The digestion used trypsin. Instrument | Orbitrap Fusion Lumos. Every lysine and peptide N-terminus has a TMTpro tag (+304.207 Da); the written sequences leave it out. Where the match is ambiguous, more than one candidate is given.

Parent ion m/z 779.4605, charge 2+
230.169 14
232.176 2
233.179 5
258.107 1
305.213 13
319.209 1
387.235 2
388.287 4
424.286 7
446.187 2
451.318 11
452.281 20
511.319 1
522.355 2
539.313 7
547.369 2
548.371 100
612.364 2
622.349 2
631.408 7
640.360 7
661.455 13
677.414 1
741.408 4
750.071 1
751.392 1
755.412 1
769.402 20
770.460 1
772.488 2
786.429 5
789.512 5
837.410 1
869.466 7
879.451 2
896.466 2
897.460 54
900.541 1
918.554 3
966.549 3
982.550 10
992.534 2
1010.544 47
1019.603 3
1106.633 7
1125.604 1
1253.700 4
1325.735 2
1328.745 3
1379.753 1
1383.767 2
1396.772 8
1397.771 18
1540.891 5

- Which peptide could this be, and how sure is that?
  FSTEQLPK - 99%

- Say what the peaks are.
  258.107: int. EQ
305.213: whole tag
424.286: a1
446.187: int. STEQ
451.318: y1
452.281: b1
511.319: a2
539.313: b2
548.371: y2
612.364: a3
622.349: b3-H2O
640.360: b3
661.455: y3
741.408: a4
751.392: b4-H2O
769.402: b4
772.488: y4-NH3
789.512: y4
869.466: a5
879.451: b5-H2O
897.460: b5
900.541: y5-H2O
918.554: y5
982.550: a6
992.534: b6-H2O
1010.544: b6
1019.603: y6
1106.633: y7